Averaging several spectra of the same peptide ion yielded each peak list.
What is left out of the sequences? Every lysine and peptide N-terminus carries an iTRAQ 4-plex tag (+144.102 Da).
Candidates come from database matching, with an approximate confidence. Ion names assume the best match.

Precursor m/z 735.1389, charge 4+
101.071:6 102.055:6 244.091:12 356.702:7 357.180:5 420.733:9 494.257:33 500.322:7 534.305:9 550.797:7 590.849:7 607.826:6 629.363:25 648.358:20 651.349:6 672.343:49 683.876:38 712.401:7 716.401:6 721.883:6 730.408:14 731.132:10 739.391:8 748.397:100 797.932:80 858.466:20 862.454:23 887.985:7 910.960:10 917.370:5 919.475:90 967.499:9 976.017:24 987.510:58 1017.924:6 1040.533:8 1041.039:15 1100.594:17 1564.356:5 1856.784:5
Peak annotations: [(101.071, "imm Q"), (102.055, "imm E"), (244.091, "int(NE)"), (357.180, "int(ELN)"), (500.322, "b3"), (534.305, "y6^2"), (590.849, "y7^2"), (629.363, "b4"), (648.358, "y8^2"), (683.876, "y9^2"), (712.401, "b5-18"), (716.401, "y10-64^2"), (730.408, "b5"), (739.391, "y10-18^2"), (748.397, "y10^2"), (797.932, "y11^2"), (858.466, "b6"), (862.454, "y12^2"), (910.960, "y13-17^2"), (919.475, "y13^2"), (967.499, "y14-17^2"), (976.017, "y14^2"), (987.510, "b7"), (1040.533, "y15^2"), (1041.039, "y15^2 iso1"), (1100.594, "b8")]
Sequences that fit: {"LIEETQELNEVEADLIKDM[Oxidation]EK": "99%"}
PTMs: oxidation on M19; Chemical formula: C118[13C]9H213N28[15N]3O45S; Calculated mass: 2936.5266 Da; Order taken from the database: L1-E3, I16-K21

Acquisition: This sample is of Plasmodium falciparum origin. Fragmentation was done with HCD.